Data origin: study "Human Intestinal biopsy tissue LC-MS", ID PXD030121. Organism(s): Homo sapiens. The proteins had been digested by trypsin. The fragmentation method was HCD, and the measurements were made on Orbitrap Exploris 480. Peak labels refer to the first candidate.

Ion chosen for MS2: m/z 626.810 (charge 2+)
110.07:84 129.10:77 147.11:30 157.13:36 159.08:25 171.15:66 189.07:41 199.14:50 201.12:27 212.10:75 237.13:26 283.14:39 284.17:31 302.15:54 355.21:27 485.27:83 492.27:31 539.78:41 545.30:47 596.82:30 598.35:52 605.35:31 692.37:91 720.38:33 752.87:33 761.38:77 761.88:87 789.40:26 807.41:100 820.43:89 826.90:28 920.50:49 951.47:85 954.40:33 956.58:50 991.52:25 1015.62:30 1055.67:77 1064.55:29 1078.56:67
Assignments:
ion	m/z
b2	189.07
b3	302.15
y5	545.30
y6	692.37
y7	820.43
y8	951.47
y9	1064.55
Proposed peptide: GMLMQFAEIGR (99%)
Elemental formula: C54H89N15O15S2; Theoretical neutral mass: 1251.6104 Da; Intensity explained: 22%; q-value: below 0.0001; Observed mass: 1251.605 Da; Order not fixed by the main ion series: G1-M2, A7-R11